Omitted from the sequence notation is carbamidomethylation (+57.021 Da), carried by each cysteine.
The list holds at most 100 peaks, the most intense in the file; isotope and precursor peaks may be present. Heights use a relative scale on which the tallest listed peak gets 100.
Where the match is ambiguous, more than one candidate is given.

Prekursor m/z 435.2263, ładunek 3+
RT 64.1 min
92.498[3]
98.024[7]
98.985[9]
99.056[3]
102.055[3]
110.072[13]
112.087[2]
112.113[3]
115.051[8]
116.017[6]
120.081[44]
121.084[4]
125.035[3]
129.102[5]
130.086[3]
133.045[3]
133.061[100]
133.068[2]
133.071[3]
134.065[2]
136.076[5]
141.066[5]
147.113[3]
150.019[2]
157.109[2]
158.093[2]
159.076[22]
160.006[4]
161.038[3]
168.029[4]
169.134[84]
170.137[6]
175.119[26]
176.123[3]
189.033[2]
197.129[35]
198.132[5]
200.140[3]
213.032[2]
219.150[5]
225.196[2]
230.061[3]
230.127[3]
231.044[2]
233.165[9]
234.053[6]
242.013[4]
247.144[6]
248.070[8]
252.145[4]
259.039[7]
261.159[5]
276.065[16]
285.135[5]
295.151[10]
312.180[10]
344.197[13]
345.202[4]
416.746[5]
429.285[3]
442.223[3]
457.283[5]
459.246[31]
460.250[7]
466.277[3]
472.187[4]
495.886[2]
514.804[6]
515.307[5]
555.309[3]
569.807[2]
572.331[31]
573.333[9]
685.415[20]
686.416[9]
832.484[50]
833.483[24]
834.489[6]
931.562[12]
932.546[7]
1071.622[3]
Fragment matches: 110.07 [imm. H], 112.09 [imm. R-NH3], 120.08 [imm. F], 121.08 [imm. F isotope], 133.05 [imm. C(cam)], 157.11 [y1-H2O], 158.09 [y1-NH3], 169.13 [internal PV-CO], 170.14 [internal PV-CO isotope], 175.12 [y1], 176.12 [y1 isotope], 197.13 [internal PV], 198.13 [internal PV isotope], 219.15 [internal VF-CO], 230.13 [y3^2+], 233.17 [internal FL-CO], 247.14 [internal VF], 248.07 [a2], 261.16 [internal FL], 276.07 [b2], 285.14 [internal FH], 295.15 [y2-NH3], 312.18 [y2], 344.20 [internal PVF], 345.20 [internal PVF isotope], 416.75 [y6^2+], 442.22 [y3-NH3], 457.28 [internal PVFL], 459.25 [y3], 460.25 [y3 isotope], 466.28 [y7^2+], 472.19 [b4], 514.80 [y8^2+], 515.31 [y8^2+ isotope], 555.31 [y4-NH3], 572.33 [y4], 573.33 [y4 isotope], 685.42 [y5], 686.42 [y5 isotope], 832.48 [y6], 833.48 [y6 isotope], 834.49 [y6 2nd isotope]
Rank 1: DCPVFLLFHR
Match probability: 0.99
Modified residues: only the fixed ones
Precursor error: +2.1 ppm
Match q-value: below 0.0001
Measured neutral mass: 1302.657 Da
Order not fixed by the main ion series: D1-C2

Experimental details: Digestion was done with trypsin. Fragmentation was done with HCD.